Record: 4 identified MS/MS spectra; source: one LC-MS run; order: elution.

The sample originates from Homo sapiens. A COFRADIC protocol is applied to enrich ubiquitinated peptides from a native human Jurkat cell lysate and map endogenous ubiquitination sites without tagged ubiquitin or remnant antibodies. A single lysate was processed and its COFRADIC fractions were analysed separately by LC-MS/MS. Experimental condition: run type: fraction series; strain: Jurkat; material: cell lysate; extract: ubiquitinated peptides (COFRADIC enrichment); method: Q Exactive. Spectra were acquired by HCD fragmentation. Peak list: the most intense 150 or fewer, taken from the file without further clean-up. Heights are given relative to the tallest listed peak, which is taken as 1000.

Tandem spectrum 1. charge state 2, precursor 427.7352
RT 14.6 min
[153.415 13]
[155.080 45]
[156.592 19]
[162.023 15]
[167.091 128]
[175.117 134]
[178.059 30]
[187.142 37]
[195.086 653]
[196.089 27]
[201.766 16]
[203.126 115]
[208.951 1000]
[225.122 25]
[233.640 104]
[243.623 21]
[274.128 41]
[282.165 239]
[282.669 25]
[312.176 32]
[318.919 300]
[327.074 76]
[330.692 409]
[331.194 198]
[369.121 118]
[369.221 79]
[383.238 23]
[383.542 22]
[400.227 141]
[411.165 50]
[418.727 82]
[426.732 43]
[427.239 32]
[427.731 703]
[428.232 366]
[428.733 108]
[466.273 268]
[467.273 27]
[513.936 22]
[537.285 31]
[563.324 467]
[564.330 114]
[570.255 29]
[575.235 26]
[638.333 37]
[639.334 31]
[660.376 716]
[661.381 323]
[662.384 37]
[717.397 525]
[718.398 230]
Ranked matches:
1. HGPPPPPR | fairly high
Mass error: -0.0 ppm | Share of listed intensity explained: 73% | Observed mass: 853.456 Da | Order taken from the database: none
Explained peaks: 175.12 is y1 +R, 369.22 is y3 +PP, 466.27 is y4 +P, 233.64 is y4++, 563.32 is y5 +P, 282.17 is y5++, 660.38 is y6 +P, 330.69 is y6++, 717.40 is y7 +G, 195.09 is b2 +HG, 243.62 is b5++ +PPP, 274.13 is b3-H2O, 167.09 is a2, 418.73 is prec-H2O++, 427.73 is prec++, 155.08 is internal-GP, 196.09 is b2 isotope, 282.67 is y5++ isotope, 331.19 is y6++ isotope, 428.23 is prec++ isotope, 428.73 is prec++ 2nd isotope, 467.27 is y4 isotope, 564.33 is y5 isotope, 661.38 is y6 isotope, 662.38 is y6 2nd isotope, 718.40 is y7 isotope

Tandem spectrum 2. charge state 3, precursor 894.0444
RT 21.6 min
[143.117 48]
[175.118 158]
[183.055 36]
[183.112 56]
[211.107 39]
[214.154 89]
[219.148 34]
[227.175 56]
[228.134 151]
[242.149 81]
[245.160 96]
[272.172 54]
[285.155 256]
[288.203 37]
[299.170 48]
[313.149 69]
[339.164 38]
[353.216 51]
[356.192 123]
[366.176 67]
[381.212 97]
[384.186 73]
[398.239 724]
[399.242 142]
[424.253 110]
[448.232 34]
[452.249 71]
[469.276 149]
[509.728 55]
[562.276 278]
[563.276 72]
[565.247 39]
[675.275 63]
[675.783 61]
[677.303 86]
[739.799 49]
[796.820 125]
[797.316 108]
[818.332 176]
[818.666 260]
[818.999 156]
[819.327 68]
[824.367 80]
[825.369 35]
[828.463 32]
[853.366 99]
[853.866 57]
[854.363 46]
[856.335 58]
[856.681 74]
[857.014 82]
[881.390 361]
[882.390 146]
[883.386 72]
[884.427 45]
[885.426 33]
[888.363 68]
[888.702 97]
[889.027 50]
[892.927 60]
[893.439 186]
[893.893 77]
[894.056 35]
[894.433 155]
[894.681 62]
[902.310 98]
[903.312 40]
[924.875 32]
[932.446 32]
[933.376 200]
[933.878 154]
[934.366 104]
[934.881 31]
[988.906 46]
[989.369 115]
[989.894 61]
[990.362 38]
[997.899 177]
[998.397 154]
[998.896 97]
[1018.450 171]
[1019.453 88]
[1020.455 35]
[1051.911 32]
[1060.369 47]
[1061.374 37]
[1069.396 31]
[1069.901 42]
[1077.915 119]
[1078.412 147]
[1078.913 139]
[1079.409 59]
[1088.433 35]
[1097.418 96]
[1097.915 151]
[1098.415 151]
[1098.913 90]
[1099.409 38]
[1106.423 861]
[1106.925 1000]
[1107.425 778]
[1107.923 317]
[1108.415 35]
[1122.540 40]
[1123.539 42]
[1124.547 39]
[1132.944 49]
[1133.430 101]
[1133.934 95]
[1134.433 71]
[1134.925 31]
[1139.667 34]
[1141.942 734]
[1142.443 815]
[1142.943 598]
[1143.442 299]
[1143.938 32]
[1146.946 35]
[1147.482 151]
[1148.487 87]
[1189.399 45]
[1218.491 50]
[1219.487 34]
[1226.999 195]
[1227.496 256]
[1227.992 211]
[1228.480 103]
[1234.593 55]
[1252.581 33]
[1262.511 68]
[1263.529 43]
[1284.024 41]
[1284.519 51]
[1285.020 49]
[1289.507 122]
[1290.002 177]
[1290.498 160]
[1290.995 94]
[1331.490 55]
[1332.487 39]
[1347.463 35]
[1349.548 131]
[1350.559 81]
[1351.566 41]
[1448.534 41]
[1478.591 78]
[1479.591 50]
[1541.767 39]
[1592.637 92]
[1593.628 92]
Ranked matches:
1. INK[+42.0106]AGC[+57.0215]EC[+57.0215]LNESDEHGFDNC[+57.0215]LR | fairly high
2. [+42.0106]-INKAGC[+57.0215]EC[+57.0215]LNESDEHGFDNC[+57.0215]LR | very low
The peaks do not settle the modification site.
Mass error: +0.1 ppm | Share of listed intensity explained: 79% | Source protein: Thioredoxin-like protein 1 (TXNL1, O43396) | Residues: 130-151 | Observed mass: 2679.111 Da | Order taken from the database: none
Explained peaks (top candidate): 175.12 is y1 +R, 288.20 is y2 +L, 448.23 is y3 +C[+57.0215], 562.28 is y4 +N, 677.30 is y5 +D, 824.37 is y6 +F, 881.39 is y7 +G, 1018.45 is y8 +H, 509.73 is y8++, 1147.48 is y9 +E, 1262.51 is y10 +D, 1349.55 is y11 +S, 675.28 is y11++, 1478.59 is y12 +E, 739.80 is y12++, 1592.64 is y13 +N, 796.82 is y13++, 853.37 is y14++ +L, 933.38 is y15++ +C[+57.0215], 997.90 is y16++ +E, 1077.92 is y17++ +C[+57.0215], 1106.42 is y18++ +G, 1141.94 is y19++ +A, 1227.00 is y20++ +K[+42.0106], 818.33 is y20+++, 1284.02 is y21++ +N, 228.13 is b2 +IN, 398.24 is b3 +K[+42.0106], 469.28 is b4 +A, 565.25 is y9-H2O++, 1069.40 is y17-NH3++, 1097.42 is y18-H2O++, 1097.92 is y18-NH3++, 1132.94 is y19-H2O++, 1133.43 is y19-NH3++, 1218.49 is y20-NH3++, 211.11 is b2-NH3, 381.21 is b3-NH3, 452.25 is b4-NH3, 888.36 is prec-NH3+++, 214.15 is internal-K[+42.0106]A-CO, 242.15 is internal-K[+42.0106]A, 285.16 is internal-NK[+42.0106], 299.17 is internal-K[+42.0106]AG, 356.19 is internal-NK[+42.0106]A, 143.12 is immonium K(ac), 399.24 is b3 isotope, 563.28 is y4 isotope, 675.78 is y11++ isotope, 797.32 is y13++ isotope, 818.67 is y20+++ isotope, 819.00 is y20+++ 2nd isotope, 819.33 is y20+++ 3rd isotope, 825.37 is y6 isotope, 853.87 is y14++ isotope, 854.36 is y14++ 2nd isotope, 882.39 is y7 isotope, 883.39 is y7 2nd isotope, 888.70 is prec-NH3+++ isotope, 933.88 is y15++ isotope, 998.40 is y16++ isotope, 998.90 is y16++ 2nd isotope, 1019.45 is y8 isotope, 1020.46 is y8 2nd isotope, 1069.90 is y17-NH3++ isotope, 1078.41 is y17++ isotope, 1078.91 is y17++ 2nd isotope, 1079.41 is y17++ 3rd isotope, 1098.42 is y18-NH3++ isotope, 1098.91 is y18-NH3++ 2nd isotope, 1099.41 is y18-NH3++ 3rd isotope, 1106.93 is y18++ isotope, 1107.43 is y18++ 2nd isotope, 1107.92 is y18++ 3rd isotope, 1133.93 is y19-NH3++ isotope, 1134.43 is y19-NH3++ 2nd isotope, 1134.93 is y19-NH3++ 3rd isotope, 1142.44 is y19++ isotope, 1142.94 is y19++ 2nd isotope, 1143.44 is y19++ 3rd isotope, 1148.49 is y9 isotope, 1227.50 is y20++ isotope, 1227.99 is y20++ 2nd isotope, 1284.52 is y21++ isotope, 1285.02 is y21++ 2nd isotope, 1350.56 is y11 isotope, 1351.57 is y11 2nd isotope, 1479.59 is y12 isotope, 1593.63 is y13 isotope

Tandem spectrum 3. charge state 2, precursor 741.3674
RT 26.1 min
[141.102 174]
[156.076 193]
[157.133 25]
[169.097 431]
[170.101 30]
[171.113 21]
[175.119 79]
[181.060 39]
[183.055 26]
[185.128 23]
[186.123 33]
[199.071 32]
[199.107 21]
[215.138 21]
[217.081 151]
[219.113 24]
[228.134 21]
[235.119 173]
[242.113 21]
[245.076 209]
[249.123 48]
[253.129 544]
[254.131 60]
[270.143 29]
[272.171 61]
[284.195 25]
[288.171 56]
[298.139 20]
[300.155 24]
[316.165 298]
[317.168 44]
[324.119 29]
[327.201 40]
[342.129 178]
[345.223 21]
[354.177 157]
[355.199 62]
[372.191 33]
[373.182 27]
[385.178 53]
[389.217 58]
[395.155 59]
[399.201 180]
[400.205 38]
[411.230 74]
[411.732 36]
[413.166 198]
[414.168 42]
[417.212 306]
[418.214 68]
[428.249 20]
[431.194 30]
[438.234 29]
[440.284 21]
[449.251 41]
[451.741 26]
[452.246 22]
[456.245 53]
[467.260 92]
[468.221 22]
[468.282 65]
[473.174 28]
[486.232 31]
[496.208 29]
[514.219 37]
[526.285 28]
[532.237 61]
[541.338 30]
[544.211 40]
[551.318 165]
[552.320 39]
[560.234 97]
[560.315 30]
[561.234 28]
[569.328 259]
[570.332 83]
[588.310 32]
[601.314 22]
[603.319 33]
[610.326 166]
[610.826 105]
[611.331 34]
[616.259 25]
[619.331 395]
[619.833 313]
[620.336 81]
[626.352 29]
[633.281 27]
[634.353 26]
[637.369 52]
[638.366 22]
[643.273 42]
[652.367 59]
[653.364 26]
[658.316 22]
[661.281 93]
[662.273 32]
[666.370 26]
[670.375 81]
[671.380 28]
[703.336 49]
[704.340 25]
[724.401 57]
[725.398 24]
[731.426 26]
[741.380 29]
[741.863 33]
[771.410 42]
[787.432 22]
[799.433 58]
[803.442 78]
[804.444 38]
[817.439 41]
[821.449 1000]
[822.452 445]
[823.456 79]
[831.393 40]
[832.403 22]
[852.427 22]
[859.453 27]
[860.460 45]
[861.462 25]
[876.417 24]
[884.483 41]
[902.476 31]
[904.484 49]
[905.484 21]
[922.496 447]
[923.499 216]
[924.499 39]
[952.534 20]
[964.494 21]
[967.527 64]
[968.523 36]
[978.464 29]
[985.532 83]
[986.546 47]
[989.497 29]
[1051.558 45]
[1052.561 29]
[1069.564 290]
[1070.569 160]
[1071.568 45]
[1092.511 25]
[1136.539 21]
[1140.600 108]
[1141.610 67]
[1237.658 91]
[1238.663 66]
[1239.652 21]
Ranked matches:
1. DQ[+0.9840]PAFTPSGILTPH | high
Mass error: +0.3 ppm | Share of listed intensity explained: 75% | Source protein: 5'-3' exoribonuclease 2 (XRN2, Q9H0D6) | Residues: 428-441 | Observed mass: 1480.720 Da | Order taken from the database: D1-Q2, G9-I10
Explained peaks: 156.08 is y1 +H, 253.13 is y2 +P, 354.18 is y3 +T, 467.26 is y4 +L, 637.37 is y6 +GI, 724.40 is y7 +S, 821.45 is y8 +P, 411.23 is y8++, 922.50 is y9 +T, 1069.56 is y10 +F, 1140.60 is y11 +A, 1237.66 is y12 +P, 619.33 is y12++, 245.08 is b2 +DQ[+0.9840], 342.13 is b3 +P, 413.17 is b4 +A, 560.23 is b5 +F, 661.28 is b6 +T, 235.12 is y2-H2O, 449.25 is y4-H2O, 803.44 is y8-H2O, 904.48 is y9-H2O, 1051.56 is y10-H2O, 526.29 is y10-H2O++, 610.33 is y12-H2O++, 324.12 is b3-H2O, 395.16 is b4-H2O, 643.27 is b6-H2O, 217.08 is a2, 532.24 is a5, 141.10 is internal-PA-CO, 169.10 is internal-PA, 171.11 is internal-GI, 199.11 is internal-TP, 215.14 is internal-LT, 219.11 is internal-AF, 242.11 is internal-PSG, 249.12 is internal-FT, 284.20 is internal-GIL, 298.14 is internal-Q[+0.9840]PA, 316.17 is internal-PAF, 355.20 is internal-PSGI, 417.21 is internal-PAFT, 468.28 is internal-PSGIL, 569.33 is internal-PSGILT, 170.10 is internal-PA isotope, 254.13 is y2 isotope, 317.17 is internal-PAF isotope, 411.73 is y8++ isotope, 414.17 is b4 isotope, 418.21 is internal-PAFT isotope, 561.23 is b5 isotope, 570.33 is internal-PSGILT isotope, 610.83 is y12-H2O++ isotope, 611.33 is y12-H2O++ 2nd isotope, 619.83 is y12++ isotope, 620.34 is y12++ 2nd isotope, 638.37 is y6 isotope, 725.40 is y7 isotope, 804.44 is y8-H2O isotope, 822.45 is y8 isotope, 823.46 is y8 2nd isotope, 905.48 is y9-H2O isotope, 923.50 is y9 isotope, 924.50 is y9 2nd isotope, 1052.56 is y10-H2O isotope, 1070.57 is y10 isotope, 1071.57 is y10 2nd isotope, 1141.61 is y11 isotope, 1238.66 is y12 isotope

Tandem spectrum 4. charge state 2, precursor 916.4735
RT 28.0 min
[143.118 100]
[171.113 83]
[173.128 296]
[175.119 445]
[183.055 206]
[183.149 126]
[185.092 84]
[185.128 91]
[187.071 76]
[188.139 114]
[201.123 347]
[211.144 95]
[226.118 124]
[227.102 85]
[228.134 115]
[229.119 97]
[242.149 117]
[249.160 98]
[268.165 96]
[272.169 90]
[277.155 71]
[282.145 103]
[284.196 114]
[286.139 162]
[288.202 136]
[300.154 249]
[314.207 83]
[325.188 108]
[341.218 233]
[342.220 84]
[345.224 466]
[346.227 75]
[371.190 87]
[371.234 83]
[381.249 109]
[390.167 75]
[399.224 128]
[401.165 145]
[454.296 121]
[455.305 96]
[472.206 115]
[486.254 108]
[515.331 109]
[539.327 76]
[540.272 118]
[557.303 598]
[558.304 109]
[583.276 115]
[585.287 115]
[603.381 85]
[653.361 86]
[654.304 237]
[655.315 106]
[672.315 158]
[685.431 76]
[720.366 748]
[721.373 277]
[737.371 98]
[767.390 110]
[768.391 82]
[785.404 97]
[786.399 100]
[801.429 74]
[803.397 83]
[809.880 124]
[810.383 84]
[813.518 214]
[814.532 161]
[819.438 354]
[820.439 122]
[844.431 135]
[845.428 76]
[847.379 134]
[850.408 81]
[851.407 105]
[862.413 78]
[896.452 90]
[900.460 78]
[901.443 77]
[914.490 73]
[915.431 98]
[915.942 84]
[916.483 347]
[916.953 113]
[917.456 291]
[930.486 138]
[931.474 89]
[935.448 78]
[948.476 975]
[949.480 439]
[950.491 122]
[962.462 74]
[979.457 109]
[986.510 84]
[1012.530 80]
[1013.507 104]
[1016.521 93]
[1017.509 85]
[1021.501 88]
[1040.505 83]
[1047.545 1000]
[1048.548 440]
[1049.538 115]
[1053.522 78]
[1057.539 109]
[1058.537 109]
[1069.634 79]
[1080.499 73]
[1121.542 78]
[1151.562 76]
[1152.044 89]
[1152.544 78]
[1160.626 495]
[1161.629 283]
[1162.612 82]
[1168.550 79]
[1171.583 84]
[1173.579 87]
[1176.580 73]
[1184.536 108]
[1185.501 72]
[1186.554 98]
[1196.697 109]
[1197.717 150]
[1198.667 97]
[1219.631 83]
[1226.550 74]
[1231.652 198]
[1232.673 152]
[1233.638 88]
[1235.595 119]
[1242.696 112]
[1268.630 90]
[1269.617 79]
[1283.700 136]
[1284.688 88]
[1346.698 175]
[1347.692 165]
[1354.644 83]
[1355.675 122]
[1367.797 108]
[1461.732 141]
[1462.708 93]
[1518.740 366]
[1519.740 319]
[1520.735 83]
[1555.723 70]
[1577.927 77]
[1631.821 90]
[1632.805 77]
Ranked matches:
1. SLLGDDALVQ[+0.9840]VYPDGIR | high
Mass error: -2.1 ppm | Share of listed intensity explained: 53% | Source protein: Splicing factor 3B subunit 3 (SF3B3, Q15393) | Residues: 509-525 | Observed mass: 1830.932 Da | Order taken from the database: S1-L2, P13-D14
Explained peaks: 175.12 is y1 +R, 288.20 is y2 +I, 345.22 is y3 +G, 557.30 is y5 +PD, 720.37 is y6 +Y, 819.44 is y7 +V, 948.48 is y8 +Q[+0.9840], 1047.55 is y9 +V, 1160.63 is y10 +L, 1231.65 is y11 +A, 1346.70 is y12 +D, 1461.73 is y13 +D, 1518.74 is y14 +G, 1631.82 is y15 +L, 201.12 is b2 +SL, 314.21 is b3 +L, 486.25 is b5 +GD, 672.32 is b7 +DA, 785.40 is b8 +L, 1013.51 is b10 +VQ[+0.9840], 540.27 is y5-NH3, 801.43 is y7-H2O, 583.28 is b6-H2O, 654.30 is b7-H2O, 767.39 is b8-H2O, 1355.68 is b13-NH3, 173.13 is a2, 143.12 is internal-LG-CO, 171.11 is internal-LG, 185.13 is internal-AL, 187.07 is internal-DA, 229.12 is internal-VQ[+0.9840], 284.20 is internal-LLG, 286.14 is internal-LGD, 300.15 is internal-DAL, 399.22 is internal-LLGD, 401.17 is internal-LGDD, 346.23 is y3 isotope, 558.30 is y5 isotope, 721.37 is y6 isotope, 768.39 is b8-H2O isotope, 820.44 is y7 isotope, 949.48 is y8 isotope, 950.49 is y8 2nd isotope, 1048.55 is y9 isotope, 1161.63 is y10 isotope, 1347.69 is y12 isotope, 1519.74 is y14 isotope, 1520.74 is y14 2nd isotope